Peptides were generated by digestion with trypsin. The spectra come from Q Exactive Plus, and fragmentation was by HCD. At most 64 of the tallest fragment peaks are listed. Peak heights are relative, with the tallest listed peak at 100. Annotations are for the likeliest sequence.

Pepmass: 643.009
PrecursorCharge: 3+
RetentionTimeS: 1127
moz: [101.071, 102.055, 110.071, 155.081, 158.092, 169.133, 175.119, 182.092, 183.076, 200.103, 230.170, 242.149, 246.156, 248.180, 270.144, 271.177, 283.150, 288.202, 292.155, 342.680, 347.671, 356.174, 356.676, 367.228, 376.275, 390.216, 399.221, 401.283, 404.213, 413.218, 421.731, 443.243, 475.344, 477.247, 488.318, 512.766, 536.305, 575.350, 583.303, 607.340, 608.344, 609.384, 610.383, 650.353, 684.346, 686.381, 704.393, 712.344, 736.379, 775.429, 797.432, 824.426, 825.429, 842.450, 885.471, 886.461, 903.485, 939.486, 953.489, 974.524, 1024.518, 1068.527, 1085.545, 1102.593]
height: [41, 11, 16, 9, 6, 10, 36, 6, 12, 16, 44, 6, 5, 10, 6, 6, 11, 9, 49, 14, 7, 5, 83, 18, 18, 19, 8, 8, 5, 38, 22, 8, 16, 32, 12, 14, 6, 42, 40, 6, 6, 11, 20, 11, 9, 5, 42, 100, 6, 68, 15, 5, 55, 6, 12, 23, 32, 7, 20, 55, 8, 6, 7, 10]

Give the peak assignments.
101.07 -> Q immonium; 102.06 -> E immonium; 110.07 -> H immonium; 158.09 -> y1-NH3+; 175.12 -> y1+; 200.10 -> int(QA); 230.17 -> cleaved tag; 242.15 -> int(LQ); 271.18 -> y2-NH3+; 283.15 -> b3-H2O++; 288.20 -> y2+; 292.16 -> b3++; 347.67 -> b4-H2O++; 356.68 -> b4++; 367.23 -> b1+; 401.28 -> y3+; 404.21 -> b5-H2O++; 413.22 -> b5++; 443.24 -> y8-H2O++; 477.25 -> b6++; 488.32 -> y4+; 512.77 -> b7++; 575.35 -> y5+; 583.30 -> b3+; 684.35 -> a4+; 686.38 -> y6-H2O+; 704.39 -> y6+; 712.34 -> b4+; 775.43 -> y7+; 797.43 -> a5+; 825.43 -> b5+; 885.47 -> y8-H2O+; 886.46 -> y8-NH3+; 903.49 -> y8+; 953.49 -> b6+; 974.52 -> y9+; 1024.52 -> b7+; 1102.59 -> y10+

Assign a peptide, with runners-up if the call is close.
#1 [TMT6plex]-HTDELQAQAQ[Deamidated]SSLLR, probability 0.99

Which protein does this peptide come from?
Gamma-interferon-inducible lysosomal thiol reductase (IFI30, A0A8V1AG08), residues 369 to 383 (not unique: other genes encoding it, 1).

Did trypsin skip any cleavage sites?
Count: 0.

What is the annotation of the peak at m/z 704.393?
What appears at m/z 704.393 is y6+, namely the last 6 residues (QSSLLR), charge 1+.

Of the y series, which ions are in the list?
y1, y2, y3, y4, y5, y6, y7, y8, y9 and y10.